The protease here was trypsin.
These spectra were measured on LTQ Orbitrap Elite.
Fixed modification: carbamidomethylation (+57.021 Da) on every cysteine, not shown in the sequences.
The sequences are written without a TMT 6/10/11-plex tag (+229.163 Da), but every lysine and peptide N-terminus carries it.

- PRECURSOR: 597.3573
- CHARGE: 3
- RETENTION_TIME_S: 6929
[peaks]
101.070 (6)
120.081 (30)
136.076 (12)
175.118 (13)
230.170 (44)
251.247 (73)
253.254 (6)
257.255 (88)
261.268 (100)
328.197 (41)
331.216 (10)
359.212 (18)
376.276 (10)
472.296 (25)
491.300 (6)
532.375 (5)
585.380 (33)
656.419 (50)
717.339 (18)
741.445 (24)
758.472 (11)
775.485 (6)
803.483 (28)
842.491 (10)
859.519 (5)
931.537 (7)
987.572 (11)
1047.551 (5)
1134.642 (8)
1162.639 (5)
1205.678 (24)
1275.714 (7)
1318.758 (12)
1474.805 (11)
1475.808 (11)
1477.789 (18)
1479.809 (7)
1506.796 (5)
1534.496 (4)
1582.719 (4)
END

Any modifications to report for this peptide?
No modification to report.

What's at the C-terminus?
It is arginine (R).

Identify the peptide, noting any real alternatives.
ELLAFQTPEKR
Certainty: 0.99

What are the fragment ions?
656.419 (b4), 230.170 (cleaved tag), 585.380 (b3), 120.081 (immonium F), 803.483 (b5), 472.296 (b2), 741.445 (y4-NH3), 1205.678 (y8), 359.212 (b1), 175.118 (y1), 1318.758 (y9), 987.572 (y6), 758.472 (y4), 331.216 (y3 2+), 842.491 (y5-NH3), 1134.642 (y7), 931.537 (b6), 101.070 (immonium Q), 775.485 (a5), 859.519 (y5), 532.375 (y2)

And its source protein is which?
Ubiquitin carboxyl-terminal hydrolase 9/24 (MGAL_10B029378, A0A8B6BZS0), residues 1065 to 1075.

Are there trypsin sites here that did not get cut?
The count is 1, after K10.

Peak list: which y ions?
y1, y2, y3, y4, y5, y6, y7, y8 and y9.